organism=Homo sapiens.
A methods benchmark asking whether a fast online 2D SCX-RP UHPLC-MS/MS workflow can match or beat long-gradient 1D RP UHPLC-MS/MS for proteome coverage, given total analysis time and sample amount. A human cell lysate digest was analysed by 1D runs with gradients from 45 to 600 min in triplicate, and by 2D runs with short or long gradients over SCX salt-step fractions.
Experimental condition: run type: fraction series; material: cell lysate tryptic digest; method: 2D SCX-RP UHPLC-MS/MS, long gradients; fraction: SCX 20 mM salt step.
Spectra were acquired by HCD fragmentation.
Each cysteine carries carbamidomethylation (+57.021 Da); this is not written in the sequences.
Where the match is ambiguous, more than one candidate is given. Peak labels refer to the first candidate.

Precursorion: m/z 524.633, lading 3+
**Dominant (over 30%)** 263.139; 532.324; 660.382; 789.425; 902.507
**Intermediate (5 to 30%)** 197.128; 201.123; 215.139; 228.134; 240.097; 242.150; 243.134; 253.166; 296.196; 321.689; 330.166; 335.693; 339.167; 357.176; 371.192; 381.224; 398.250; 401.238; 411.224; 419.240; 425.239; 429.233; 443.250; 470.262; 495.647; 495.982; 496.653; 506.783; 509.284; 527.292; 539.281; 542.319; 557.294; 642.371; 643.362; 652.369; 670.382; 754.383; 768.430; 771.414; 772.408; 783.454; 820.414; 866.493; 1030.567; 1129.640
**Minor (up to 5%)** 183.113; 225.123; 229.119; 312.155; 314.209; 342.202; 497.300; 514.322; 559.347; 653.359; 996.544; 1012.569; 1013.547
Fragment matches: b2-H2O (183.113); b2 (201.123); internal LE-CO (215.139); internal LE-H2O (225.123); internal VQ (228.134); internal EV (229.119); internal QL (242.150); internal LE (243.134); y2 (263.139); b3-H2O (296.196); internal SLE-H2O (312.155); b3 (314.209); internal SLE (330.166); internal EVQ-H2O (339.167); internal LEV (342.202); internal EVQ (357.176); internal QLE (371.192); internal QLR (398.250); y3 (419.240); b4-H2O (425.239); internal SLEV (429.233); b4 (443.250); internal LEVQ (470.262); y8-H2O++ (506.783); a5 (514.322); internal EQLR (527.292); y4 (532.324); b5 (542.319); y5-NH3 (643.362); b6-H2O (652.369); y5 (660.382); b6 (670.382); y6-H2O (771.414); b7 (783.454); y6 (789.425); y7 (902.507); y8-NH3 (1013.547); y8 (1030.567); y9 (1129.640)
Proposed sequence: ISLEVQLEQLRPF (99%)
Modifications: none | Elemental formula: C72H118N18O21 | Backbone bonds with an ion: 10 of 12 | Source protein: RalBP1-associated Eps domain-containing protein 1 (REPS1, Q96D71) | Organism: Homo sapiens